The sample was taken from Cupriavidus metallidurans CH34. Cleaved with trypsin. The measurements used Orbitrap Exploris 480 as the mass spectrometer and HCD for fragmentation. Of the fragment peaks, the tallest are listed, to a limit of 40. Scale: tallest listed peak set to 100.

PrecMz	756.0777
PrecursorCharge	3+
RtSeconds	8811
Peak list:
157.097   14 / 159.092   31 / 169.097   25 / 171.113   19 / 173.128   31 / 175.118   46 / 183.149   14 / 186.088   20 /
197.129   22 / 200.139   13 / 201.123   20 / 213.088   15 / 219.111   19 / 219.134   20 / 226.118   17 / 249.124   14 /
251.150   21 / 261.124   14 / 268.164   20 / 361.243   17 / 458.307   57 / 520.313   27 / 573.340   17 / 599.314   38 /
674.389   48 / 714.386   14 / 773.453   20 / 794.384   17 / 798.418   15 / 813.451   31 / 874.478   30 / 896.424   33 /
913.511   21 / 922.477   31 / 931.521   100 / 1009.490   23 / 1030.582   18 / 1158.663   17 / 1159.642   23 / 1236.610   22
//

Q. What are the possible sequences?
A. SKPDGYTFLVGAVGTVTN(deam)GLIR [high, 99%]

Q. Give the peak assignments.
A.
mz,ion
157.10,b3^2+
171.11,internal AV
173.13,internal TV-CO
175.12,y1
201.12,internal TV
213.09,internal PD
249.12,internal TF
458.31,y4
573.34,y5
674.39,y6
773.45,y7
896.42,b8
913.51,y9-H2O
931.52,y9
1009.49,b9
1030.58,y10
1158.66,y12
1236.61,b12

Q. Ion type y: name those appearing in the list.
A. y1, y4, y5, y6, y7, y9, y10 and y12.